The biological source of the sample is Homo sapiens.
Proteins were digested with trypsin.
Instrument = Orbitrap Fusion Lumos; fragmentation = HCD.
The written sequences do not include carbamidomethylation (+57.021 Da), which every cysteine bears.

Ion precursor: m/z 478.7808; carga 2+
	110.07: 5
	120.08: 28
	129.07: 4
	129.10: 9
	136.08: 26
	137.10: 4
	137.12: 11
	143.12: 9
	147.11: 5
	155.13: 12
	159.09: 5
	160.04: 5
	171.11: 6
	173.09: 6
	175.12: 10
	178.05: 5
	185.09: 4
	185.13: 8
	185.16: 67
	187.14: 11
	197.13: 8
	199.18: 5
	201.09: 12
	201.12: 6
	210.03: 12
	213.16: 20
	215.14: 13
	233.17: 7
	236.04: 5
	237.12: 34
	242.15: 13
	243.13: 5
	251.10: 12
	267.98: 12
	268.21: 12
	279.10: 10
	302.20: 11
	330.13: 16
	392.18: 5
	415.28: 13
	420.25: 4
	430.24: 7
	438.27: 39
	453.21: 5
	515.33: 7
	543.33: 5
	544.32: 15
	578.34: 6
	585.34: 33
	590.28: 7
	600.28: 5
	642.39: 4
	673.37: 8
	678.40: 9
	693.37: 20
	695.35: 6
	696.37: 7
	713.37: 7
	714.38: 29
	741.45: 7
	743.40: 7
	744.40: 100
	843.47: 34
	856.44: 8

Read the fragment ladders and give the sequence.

The precursor has m/z 478.7808 and charge 2+, which gives a neutral mass of 955.547 Da.

Beginning at water plus a proton (19.018), read the y ions from the C-terminus:
y1 155.13: +136.11 = K(+8.01)
y2 268.21: +113.08 = L/I
y3 415.28: +147.07 = F
y4 544.32: +129.04 = E
y5 673.37: +129.05 = E
y6 744.40: +71.03 = A
y7 843.47: +99.07 = V
Difference between MH+ and the last y ion: 113.08 = L/I

The peptide that matches is IVAEEFLK(+8), with a calculated mass of 955.547 Da. The steps do not tell L from I, so the letters chosen there are not shown by the ladders.

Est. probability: 0.99
Peak annotations:
| m/z | ion |
|---|---|
| 155.13 | y1 |
| 268.21 | y2 |
| 415.28 | y3 |
| 544.32 | y4 |
| 673.37 | y5 |
| 744.40 | y6 |
| 843.47 | y7 |
| 213.16 | b2 |
| 137.12 | y1-H2O |
| 185.16 | a2 |
| 330.13 | int(AEE) |
| 120.08 | immonium F |